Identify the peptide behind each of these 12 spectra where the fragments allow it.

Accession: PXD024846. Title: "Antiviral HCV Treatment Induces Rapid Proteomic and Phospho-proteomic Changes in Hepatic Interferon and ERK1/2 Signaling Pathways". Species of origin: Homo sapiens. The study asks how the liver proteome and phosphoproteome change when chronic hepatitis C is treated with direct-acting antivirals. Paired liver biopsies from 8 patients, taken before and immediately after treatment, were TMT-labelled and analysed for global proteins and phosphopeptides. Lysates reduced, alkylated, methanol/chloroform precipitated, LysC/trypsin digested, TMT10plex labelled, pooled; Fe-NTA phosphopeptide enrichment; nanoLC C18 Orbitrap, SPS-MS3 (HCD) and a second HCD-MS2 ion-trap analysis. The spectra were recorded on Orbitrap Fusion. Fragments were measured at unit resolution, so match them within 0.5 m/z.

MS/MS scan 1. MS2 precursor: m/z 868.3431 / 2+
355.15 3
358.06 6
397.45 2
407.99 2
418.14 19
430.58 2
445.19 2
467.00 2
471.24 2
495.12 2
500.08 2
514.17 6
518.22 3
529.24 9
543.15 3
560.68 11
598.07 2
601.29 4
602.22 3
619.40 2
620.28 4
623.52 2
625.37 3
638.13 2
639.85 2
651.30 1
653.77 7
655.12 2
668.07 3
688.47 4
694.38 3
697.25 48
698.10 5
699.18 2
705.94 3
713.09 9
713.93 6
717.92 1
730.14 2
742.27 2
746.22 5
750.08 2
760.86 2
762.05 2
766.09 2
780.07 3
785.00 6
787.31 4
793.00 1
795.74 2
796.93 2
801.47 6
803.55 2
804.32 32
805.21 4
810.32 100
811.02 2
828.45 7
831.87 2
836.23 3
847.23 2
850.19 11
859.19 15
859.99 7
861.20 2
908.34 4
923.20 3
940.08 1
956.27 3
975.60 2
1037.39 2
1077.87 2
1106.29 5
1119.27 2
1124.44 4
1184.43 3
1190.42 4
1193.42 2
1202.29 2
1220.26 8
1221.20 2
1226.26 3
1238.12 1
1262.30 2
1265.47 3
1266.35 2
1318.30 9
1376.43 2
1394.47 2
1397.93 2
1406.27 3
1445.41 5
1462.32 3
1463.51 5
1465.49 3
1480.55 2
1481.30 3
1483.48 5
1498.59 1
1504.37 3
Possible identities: {"(tmt)-QSS(ph)SEQC(cam)SDGEGR": "90%"}
Ion assignments: 358.06 = b1, 418.14 = y4, 445.19 = b2, 514.17 = b3-H3PO4, 601.29 = b4-H3PO4, 620.28 = y6, 780.07 = y7, 810.32 = b5-H2O, 859.19 = precursor-H2O²⁺, 908.34 = y8, 956.27 = b6, 1106.29 = y10-H2O, 1124.44 = y10, 1193.42 = y11-H3PO4, 1220.26 = b9-H3PO4, 1221.20 = b9-H3PO4 13C, 1318.30 = b9, 1463.51 = b12-H3PO4, 1504.37 = b11

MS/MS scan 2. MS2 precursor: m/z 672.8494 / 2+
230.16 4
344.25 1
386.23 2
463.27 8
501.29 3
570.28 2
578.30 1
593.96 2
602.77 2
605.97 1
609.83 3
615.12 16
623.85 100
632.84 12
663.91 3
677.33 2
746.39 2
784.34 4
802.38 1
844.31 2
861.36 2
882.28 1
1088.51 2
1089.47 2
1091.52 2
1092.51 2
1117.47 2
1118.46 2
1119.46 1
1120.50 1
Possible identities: {"(tmt)-RDS(ph)VDSK(tmt)": "99%"}
Ion assignments: 386.23 = b1, 463.27 = y2, 501.29 = b2, 570.28 = b3-H3PO4, 578.30 = y3, 623.85 = precursor-H3PO4²⁺, 663.91 = precursor-H2O²⁺, 746.39 = y5-H3PO4, 784.34 = b5-H3PO4, 861.36 = y6-H3PO4

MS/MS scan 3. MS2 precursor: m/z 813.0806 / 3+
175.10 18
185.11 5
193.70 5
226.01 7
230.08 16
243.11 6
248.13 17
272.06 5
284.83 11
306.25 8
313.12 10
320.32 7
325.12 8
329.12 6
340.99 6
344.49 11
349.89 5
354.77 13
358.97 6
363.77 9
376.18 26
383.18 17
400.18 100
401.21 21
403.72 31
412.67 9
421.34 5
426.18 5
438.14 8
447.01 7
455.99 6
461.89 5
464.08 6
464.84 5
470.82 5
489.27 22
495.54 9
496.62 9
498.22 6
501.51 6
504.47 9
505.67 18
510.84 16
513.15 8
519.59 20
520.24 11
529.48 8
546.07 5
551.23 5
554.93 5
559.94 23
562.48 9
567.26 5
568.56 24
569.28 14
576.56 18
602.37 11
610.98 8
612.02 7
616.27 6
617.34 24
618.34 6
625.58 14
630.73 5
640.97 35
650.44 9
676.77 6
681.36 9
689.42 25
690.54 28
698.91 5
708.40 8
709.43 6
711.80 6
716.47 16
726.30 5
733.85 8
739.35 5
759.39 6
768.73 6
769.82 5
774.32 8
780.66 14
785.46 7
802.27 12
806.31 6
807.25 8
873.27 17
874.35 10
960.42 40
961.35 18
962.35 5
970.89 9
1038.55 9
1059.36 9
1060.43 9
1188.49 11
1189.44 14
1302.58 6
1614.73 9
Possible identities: {"(tmt)-RLSAS(ph)PSQIEVSALSSDPQR": "65%", "(tmt)-RLS(ph)ASPSQIEVSALSSDPQR": "35%"}
Ion assignments, assuming the first: 175.10 = y1, 193.70 = b1²⁺, 363.77 = b5-H3PO4²⁺, 383.18 = y3-NH3, 400.18 = y3, 401.21 = y3 13C, 403.72 = b5-H2O²⁺, 412.67 = b5²⁺ or b6-H3PO4²⁺, 455.99 = b7-H3PO4²⁺, 498.22 = y4-NH3, 520.24 = b8-H3PO4²⁺, 569.28 = b3-NH3 or b8²⁺, 576.56 = b9-H3PO4²⁺, 602.37 = y5, 625.58 = b9²⁺, 640.97 = b10-H3PO4²⁺, 689.42 = y6, 690.54 = b11-H3PO4²⁺, 733.85 = b12-H3PO4²⁺, 739.35 = b11²⁺, 780.66 = precursor-H3PO4³⁺, 802.27 = y7, 873.27 = y8, 874.35 = y8 13C, 960.42 = y9, 961.35 = y9 13C, 1038.55 = b8-H3PO4, 1188.49 = y11

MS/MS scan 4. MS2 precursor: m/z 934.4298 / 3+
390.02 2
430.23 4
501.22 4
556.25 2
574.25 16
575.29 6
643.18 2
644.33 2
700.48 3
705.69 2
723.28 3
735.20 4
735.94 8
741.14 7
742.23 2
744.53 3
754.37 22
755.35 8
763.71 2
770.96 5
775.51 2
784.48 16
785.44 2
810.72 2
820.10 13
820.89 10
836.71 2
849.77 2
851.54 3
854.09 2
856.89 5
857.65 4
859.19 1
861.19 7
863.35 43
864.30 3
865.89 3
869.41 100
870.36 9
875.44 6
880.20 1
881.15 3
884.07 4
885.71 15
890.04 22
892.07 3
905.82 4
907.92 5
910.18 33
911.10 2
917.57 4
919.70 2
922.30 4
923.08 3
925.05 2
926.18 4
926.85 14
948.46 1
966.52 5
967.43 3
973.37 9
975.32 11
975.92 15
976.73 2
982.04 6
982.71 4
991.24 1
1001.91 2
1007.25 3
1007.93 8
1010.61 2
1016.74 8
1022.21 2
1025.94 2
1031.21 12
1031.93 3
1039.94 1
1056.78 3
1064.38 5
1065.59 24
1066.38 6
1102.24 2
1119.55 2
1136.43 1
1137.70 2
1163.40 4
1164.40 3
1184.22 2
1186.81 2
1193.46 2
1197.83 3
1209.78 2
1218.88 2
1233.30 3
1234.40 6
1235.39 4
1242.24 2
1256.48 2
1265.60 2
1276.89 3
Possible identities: {"(tmt)-AEAPSS(ph)PDVAPAGK(tmt)EDS(ph)PSASGR": "75%", "(tmt)-AEAPS(ph)SPDVAPAGK(tmt)EDS(ph)PSASGR": "15%"}
Ion assignments, assuming the first: 430.23 = b2, 501.22 = b3, 574.25 = y6, 575.29 = y6 13C, 723.28 = y7-H2O, 735.94 = y12²⁺, 754.37 = b6-H3PO4, 755.35 = b6-H3PO4 13C, 784.48 = y13²⁺, 820.10 = y14²⁺, 851.54 = b7-H3PO4, 869.41 = y15²⁺, 926.85 = y16²⁺ or y17-H3PO4²⁺, 973.37 = b15²⁺, 975.92 = y17²⁺, 982.04 = b16-H3PO4²⁺, 1031.21 = b16²⁺, 1064.38 = b8, 1065.59 = b9-H3PO4 or b17-H3PO4²⁺

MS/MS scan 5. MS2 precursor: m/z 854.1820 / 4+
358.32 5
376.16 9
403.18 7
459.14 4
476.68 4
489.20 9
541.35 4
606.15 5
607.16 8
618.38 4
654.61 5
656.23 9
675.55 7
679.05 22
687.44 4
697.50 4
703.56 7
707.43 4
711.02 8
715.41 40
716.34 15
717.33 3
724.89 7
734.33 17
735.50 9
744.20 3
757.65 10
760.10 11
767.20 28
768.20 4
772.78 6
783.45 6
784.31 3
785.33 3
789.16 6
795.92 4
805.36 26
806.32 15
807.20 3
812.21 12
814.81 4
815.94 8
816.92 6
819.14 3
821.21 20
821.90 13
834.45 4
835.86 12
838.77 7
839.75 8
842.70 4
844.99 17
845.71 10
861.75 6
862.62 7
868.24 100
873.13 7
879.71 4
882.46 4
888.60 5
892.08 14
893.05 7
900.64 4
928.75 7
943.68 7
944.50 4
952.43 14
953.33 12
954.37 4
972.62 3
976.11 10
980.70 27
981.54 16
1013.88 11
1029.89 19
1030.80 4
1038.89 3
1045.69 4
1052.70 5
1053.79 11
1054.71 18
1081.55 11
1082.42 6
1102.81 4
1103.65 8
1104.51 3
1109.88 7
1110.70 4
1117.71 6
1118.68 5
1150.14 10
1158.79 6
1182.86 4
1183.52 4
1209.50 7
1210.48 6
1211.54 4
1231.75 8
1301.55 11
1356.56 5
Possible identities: {"(tmt)-AGTFQAFEQFGQQLLAHGHYAS(ph)PEIK(tmt)": "99%"}
Ion assignments: 376.16 = y1, 459.14 = b3, 489.20 = y2, 618.38 = y3, 711.02 = y11-H3PO4²⁺, 715.41 = y4, 734.33 = b5, 735.50 = b5 13C, 760.10 = y11²⁺, 805.36 = b6, 806.32 = b6 13C, 835.86 = b13²⁺, 844.99 = b21³⁺, 868.24 = b22-H3PO4³⁺, 882.46 = y5, 892.08 = b14²⁺, 952.43 = b7, 1029.89 = y16²⁺, 1081.55 = b8 or b18²⁺, 1209.50 = b9, 1210.48 = b9 13C, 1301.55 = b22-H3PO4²⁺, 1356.56 = b10

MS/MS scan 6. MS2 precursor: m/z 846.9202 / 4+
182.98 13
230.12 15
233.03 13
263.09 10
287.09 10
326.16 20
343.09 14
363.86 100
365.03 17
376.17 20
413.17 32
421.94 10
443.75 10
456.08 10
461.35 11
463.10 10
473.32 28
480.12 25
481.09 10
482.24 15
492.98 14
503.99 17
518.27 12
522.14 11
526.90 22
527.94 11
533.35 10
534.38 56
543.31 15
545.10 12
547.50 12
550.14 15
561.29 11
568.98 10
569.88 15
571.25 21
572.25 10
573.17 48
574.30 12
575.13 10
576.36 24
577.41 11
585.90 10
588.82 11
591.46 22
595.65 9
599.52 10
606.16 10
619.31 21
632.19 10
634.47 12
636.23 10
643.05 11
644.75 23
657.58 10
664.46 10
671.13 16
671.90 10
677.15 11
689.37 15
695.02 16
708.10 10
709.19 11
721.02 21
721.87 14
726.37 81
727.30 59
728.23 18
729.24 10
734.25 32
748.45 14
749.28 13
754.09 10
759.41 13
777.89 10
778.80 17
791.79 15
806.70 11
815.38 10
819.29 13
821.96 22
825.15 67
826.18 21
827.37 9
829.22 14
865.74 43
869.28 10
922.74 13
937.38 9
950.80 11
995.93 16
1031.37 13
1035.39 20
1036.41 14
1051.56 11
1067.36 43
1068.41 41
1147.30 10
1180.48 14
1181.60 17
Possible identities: {"(tmt)-NS(ph)C(cam)PGPLDSSAFLSSDFLLPEDPK(tmt)PR": "98%"}
Ion assignments: 363.86 = y4²⁺, 413.17 = b2-H3PO4 or b5²⁺, 534.38 = y7²⁺, 573.17 = b3-H3PO4, 574.30 = b3-H3PO4 13C, 643.05 = a3, 671.13 = b3, 726.37 = y4, 825.15 = b5, 826.18 = b5 13C, 865.74 = y13²⁺, 937.38 = b7-H3PO4, 1035.39 = b7, 1036.41 = b7 13C, 1067.36 = y7, 1180.48 = y8

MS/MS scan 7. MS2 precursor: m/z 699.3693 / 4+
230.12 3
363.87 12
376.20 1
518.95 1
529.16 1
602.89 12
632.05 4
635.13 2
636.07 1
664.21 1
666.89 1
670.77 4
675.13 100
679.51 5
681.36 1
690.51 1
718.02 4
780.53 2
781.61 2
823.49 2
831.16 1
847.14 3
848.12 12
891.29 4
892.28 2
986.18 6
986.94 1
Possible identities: unidentified

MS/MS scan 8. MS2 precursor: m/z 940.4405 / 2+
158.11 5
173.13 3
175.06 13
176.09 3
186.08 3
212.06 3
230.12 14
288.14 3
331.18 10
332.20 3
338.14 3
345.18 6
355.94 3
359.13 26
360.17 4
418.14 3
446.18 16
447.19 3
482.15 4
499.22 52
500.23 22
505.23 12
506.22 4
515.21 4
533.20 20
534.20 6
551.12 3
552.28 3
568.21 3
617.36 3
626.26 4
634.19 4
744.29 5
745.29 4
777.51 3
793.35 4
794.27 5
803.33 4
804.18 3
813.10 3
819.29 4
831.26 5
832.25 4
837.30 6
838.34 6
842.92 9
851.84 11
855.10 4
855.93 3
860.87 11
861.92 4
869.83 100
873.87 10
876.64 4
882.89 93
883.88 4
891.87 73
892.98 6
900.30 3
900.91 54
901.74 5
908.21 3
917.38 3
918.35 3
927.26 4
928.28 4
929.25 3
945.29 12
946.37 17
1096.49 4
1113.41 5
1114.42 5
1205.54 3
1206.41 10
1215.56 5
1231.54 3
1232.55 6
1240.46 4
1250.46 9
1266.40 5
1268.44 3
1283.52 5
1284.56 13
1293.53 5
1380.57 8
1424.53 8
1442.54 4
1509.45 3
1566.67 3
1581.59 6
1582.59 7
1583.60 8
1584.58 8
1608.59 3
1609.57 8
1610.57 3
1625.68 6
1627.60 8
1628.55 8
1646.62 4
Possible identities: {"(tmt)-ESSPNSNPATS(ph)PGGIR": "98%"}
Ion assignments: 158.11 = y1-NH3, 175.06 = y1, 288.14 = y2, 331.18 = a1, 345.18 = y3, 359.13 = b1, 360.17 = b1 13C, 418.14 = a2, 446.18 = b2, 447.19 = b2 13C, 482.15 = y5-NH3, 499.22 = y5, 500.23 = y5 13C, 505.23 = a3, 515.21 = b3-H2O, 533.20 = b3, 534.20 = b3 13C, 568.21 = y6-H3PO4, 744.29 = b5, 803.33 = a6, 831.26 = b6, 837.30 = y9-H3PO4, 891.87 = precursor-H3PO4²⁺, 928.28 = b7-NH3, 929.25 = b7-NH3 13C, 945.29 = b7, 1096.49 = b9-NH3, 1113.41 = b9, 1232.55 = y12-H2O, 1250.46 = y12, 1283.52 = b11-H3PO4, 1380.57 = b12-H3PO4

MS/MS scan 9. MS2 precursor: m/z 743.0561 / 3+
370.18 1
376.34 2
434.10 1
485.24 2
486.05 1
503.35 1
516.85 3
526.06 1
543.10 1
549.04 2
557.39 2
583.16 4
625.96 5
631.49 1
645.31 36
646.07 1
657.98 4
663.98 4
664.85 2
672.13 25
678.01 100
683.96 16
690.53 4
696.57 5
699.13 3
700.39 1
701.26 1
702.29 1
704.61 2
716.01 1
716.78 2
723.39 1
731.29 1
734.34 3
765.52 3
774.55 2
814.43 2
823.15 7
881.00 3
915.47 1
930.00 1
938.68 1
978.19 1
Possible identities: {"(tmt)-AS(ph)DSLSARPS(ph)VRPLLLR": "30%", "(tmt)-AS(ph)DS(ph)LSARPSVRPLLLR": "25%", "(tmt)-AS(ph)DSLS(ph)ARPSVRPLLLR": "25%", "(tmt)-ASDS(ph)LSARPS(ph)VRPLLLR": "10%"}
Ion assignments, assuming the first: 485.24 = b3-H3PO4, 516.85 = y9-H3PO4²⁺, 583.16 = b3, 672.13 = b10-H2O²⁺, 823.15 = y14²⁺

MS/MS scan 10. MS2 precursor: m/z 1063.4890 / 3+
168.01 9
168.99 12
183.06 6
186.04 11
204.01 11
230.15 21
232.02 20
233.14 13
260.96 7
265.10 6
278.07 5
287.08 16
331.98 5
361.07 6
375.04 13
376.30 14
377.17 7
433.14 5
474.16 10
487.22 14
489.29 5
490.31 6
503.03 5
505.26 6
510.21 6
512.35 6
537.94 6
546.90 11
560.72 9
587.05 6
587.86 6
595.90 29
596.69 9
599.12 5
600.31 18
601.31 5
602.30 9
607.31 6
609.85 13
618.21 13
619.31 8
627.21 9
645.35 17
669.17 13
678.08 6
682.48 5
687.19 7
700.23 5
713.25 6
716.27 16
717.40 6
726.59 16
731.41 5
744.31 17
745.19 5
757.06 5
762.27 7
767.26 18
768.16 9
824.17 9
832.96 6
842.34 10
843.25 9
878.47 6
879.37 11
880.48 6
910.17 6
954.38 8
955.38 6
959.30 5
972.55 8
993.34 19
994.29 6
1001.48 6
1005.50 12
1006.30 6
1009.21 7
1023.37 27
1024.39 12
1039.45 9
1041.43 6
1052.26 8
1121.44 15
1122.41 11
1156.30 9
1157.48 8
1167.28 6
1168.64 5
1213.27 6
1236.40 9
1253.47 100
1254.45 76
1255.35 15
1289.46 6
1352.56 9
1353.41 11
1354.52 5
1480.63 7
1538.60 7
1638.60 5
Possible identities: {"(tmt)-TSSIS(ph)GPLS(ph)PAYTGQVPYNYNQLEGR": "90%"}
Ion assignments: 232.02 = y2, 361.07 = y3, 474.16 = y4, 487.22 = b3-H2O, 505.26 = b3, 600.31 = b4-H2O, 601.31 = b4-H2O 13C, 602.30 = y5, 618.21 = b4, 627.21 = y10²⁺, 687.19 = b5-H3PO4, 716.27 = y6, 717.40 = y6 13C, 744.31 = b6-H3PO4, 745.19 = b6-H3PO4 13C, 767.26 = b5-H2O, 768.16 = b5-H2O 13C, 842.34 = b6, 879.37 = y7, 880.48 = y7 13C, 954.38 = b8-H3PO4, 955.38 = b8-H3PO4 13C, 959.30 = b16-H2O²⁺, 993.34 = y8, 994.29 = y8 13C, 1121.44 = b9-H3PO4, 1122.41 = b9-H3PO4 13C, 1156.30 = y9, 1157.48 = y9 13C, 1253.47 = y10, 1254.45 = y10 13C, 1289.46 = b11-H3PO4, 1352.56 = y11, 1480.63 = y12, 1638.60 = y14

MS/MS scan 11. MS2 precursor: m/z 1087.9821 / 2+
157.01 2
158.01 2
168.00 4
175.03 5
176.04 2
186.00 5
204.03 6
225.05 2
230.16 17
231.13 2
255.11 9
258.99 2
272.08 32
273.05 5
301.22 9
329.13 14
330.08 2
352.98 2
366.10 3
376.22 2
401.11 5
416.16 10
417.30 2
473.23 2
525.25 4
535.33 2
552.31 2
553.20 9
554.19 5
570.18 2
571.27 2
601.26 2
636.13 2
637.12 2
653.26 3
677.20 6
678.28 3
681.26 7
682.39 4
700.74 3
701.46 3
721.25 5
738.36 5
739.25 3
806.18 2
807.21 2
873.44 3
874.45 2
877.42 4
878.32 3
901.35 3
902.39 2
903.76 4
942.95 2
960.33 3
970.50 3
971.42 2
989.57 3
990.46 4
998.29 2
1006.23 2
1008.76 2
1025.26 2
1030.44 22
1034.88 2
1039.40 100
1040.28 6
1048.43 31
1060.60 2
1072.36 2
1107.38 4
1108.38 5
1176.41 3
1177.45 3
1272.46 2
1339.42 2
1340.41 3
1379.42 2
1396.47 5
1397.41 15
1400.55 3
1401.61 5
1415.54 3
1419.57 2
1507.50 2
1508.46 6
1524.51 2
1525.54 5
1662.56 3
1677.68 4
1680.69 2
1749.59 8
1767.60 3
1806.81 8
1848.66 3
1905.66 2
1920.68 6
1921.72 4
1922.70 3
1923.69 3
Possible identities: {"(tmt)-VSHQGYS(ph)TEAEFEEPR": "90%", "(tmt)-VSHQGYST(ph)EAEFEEPR": "5%"}
Ion assignments, assuming the first: 157.01 = y1-H2O, 175.03 = y1, 255.11 = y2-NH3, 272.08 = y2, 301.22 = a1, 329.13 = b1, 401.11 = y3, 416.16 = b2, 417.30 = b2 13C, 525.25 = a3, 535.33 = b3-H2O, 553.20 = b3, 653.26 = a4, 677.20 = y5, 678.28 = y5 13C, 681.26 = b4, 682.39 = b4 13C, 700.74 = b11-H3PO4²⁺, 721.25 = b5-NH3, 738.36 = b5, 739.25 = b5 13C, 806.18 = y6, 873.44 = a6, 877.42 = y7, 878.32 = y7 13C, 901.35 = b6, 970.50 = b7-H3PO4, 971.42 = b7-H3PO4 13C, 1039.40 = precursor-H3PO4²⁺, 1107.38 = y9, 1176.41 = y10-H3PO4, 1339.42 = y11-H3PO4, 1396.47 = y12-H3PO4, 1400.55 = b11-H3PO4, 1524.51 = y13-H3PO4

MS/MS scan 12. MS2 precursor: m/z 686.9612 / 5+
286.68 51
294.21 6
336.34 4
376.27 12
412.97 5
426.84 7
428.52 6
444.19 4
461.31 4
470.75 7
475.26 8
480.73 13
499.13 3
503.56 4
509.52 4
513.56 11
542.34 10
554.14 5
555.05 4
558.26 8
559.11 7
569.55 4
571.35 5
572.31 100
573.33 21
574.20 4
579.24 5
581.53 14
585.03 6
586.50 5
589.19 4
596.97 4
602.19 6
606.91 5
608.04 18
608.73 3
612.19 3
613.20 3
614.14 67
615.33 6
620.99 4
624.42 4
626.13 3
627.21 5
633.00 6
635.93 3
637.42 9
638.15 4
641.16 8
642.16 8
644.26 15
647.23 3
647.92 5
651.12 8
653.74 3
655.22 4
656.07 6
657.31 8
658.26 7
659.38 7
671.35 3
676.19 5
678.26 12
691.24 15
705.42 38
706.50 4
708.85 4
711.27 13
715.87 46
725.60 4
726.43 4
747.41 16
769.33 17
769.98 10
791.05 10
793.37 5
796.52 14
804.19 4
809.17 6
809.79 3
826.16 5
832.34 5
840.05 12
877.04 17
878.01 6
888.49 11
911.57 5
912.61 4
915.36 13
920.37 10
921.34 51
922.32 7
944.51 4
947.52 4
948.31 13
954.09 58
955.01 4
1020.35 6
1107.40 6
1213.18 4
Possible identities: {"(tmt)-K(tmt)PPAPPS(ph)PVQSQSPSTNWS(ph)PAVPVK(tmt)": "95%"}
Ion assignments: 286.68 = y3²⁺, 376.27 = y1, 558.26 = b7-H3PO4²⁺, 572.31 = y3, 573.33 = y3 13C, 606.91 = b8-H3PO4²⁺, 671.35 = y4, 705.42 = b9²⁺, 747.41 = y12-H3PO4²⁺, 769.33 = b10²⁺, 791.05 = y13-H3PO4²⁺, 796.52 = y12²⁺, 840.05 = y13²⁺, 877.04 = b12²⁺, 920.37 = b14-H3PO4²⁺ or b13²⁺, 947.52 = y15²⁺